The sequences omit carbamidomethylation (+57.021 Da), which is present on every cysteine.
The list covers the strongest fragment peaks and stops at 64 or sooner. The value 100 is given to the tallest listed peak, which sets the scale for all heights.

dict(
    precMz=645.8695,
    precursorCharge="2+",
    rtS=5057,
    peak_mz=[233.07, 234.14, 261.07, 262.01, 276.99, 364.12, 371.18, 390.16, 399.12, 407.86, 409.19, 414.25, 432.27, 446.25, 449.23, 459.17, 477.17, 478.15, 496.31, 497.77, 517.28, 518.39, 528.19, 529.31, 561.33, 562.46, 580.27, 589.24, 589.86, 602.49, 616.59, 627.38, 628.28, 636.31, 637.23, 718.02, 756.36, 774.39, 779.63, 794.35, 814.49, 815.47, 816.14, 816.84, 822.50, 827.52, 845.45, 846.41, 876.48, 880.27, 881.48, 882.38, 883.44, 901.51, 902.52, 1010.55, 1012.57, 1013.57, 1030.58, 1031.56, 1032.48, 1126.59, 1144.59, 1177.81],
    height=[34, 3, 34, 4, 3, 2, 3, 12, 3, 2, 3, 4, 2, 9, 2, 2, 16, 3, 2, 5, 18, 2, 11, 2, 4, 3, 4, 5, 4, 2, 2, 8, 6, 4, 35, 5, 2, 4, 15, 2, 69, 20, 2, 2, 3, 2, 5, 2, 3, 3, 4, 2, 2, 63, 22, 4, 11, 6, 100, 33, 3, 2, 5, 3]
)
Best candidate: LFESPTVASLVK, probability 0.99
Explained intensity: 78%
Bonds covered: 6 of 11
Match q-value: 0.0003
Source protein: Nonribosomal peptide synthetase DhbF (HNR31_002825, A0A7V9Z8P6)
Organism: Thermaerobacillus caldiproteolyticus
Neutral mass: 1289.724 Da
Order taken from the database: L1-F2, P5-V7, S9-V11
Fragment matches: 1030.58 (y10) | 814.49 (y8) | 901.51 (y9) | 637.23 (precursor-H2O 2+) | 233.07 (a2) | 261.07 (b2) | 1031.56 (y10 isotope) | 902.52 (y9 isotope) | 815.47 (y8 isotope) | 517.28 (y5) | 477.17 (b4) | 390.16 (b3) | 1012.57 (y10-H2O) | 446.25 (y4) | 1144.59 (b11) | 845.45 (b8) | 774.39 (b7) | 478.15 (b4 isotope) | 459.17 (b4-H2O) | 407.86 (y8 2+) | 827.52 (b8-H2O) | 518.39 (y5 isotope) | 756.36 (b7-H2O) | 846.41 (b8 isotope) | 1126.59 (b11-H2O) | 449.23 (a4)

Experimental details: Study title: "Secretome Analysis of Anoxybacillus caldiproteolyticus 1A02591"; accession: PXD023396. The sample material stems from Thermaerobacillus caldiproteolyticus. The sample: strain: 1A02591; material: culture supernatant (secretome); medium: casein medium (0.3% casein, 0.2% yeast extract, artificial seawater, pH 7.5); time: 12 h growth at 55°C; extract: TCA/acetone precipitated proteins, trypsin digest; genome: JAEILW000000000. Digestion was done with trypsin. Precursors were fragmented using CID; instrument: LTQ Orbitrap Elite. Expect fragment mass errors of up to 0.5 m/z.